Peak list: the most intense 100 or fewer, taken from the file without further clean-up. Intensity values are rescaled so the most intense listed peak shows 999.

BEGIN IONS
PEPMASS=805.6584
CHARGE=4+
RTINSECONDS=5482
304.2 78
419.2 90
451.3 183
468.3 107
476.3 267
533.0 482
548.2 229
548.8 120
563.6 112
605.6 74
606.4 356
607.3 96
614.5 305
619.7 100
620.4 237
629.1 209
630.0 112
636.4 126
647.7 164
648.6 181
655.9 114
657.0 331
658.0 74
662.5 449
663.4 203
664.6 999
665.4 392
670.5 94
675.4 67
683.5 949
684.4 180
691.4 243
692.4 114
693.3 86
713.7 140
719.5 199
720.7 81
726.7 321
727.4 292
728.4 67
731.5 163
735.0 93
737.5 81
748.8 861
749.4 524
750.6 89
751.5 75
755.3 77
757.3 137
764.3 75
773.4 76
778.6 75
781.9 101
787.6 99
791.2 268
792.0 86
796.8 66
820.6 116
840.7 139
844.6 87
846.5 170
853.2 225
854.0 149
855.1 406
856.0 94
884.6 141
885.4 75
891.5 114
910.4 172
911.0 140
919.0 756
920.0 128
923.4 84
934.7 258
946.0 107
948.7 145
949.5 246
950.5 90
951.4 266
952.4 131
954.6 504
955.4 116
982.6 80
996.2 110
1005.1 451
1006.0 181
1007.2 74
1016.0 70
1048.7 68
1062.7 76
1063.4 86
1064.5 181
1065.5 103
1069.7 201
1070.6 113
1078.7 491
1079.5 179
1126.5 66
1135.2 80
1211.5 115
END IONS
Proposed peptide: [TMTpro]-LMAAMEIFTAQQQEDIK[TMTpro]DEDER
Confidence: almost certain
Theoretical neutral mass: 3218.6085 Da; Matched intensity: 31%; Cleavages seen: 14 of 21
Fragment matches: 304.2 y2 | 419.2 y3 | 533.0 b7 2+ | 548.2 y4 | 620.4 b3 | 657.0 b9 2+ | 662.5 y8 2+ | 691.4 b4 | 692.4 b4 isotope | 820.6 b12 2+ | 855.1 y11 2+ | 884.6 b13 2+ | 919.0 y12 2+ | 951.4 b6 | 952.4 b6 isotope | 954.6 y13 2+ | 1005.1 y14 2+ | 1064.5 b7 | 1065.5 b7 isotope | 1078.7 y15 2+ | 1135.2 y16 2+ | 1211.5 b8

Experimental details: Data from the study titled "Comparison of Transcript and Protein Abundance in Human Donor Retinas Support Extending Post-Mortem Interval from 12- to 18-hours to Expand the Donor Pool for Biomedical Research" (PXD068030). Taxon: Homo sapiens. Recorded for this sample: material: retina (macular punch inferior to fovea); mixed in multiplex: post-mortem interval 12 h and 18 h, 7 donors; fraction: high pH fraction 31% acetonitrile. Protease for the digest: trypsin. Spectra were recorded on Orbitrap Eclipse using CID fragmentation. Low-resolution MS/MS; allow 0.5 m/z on fragment masses.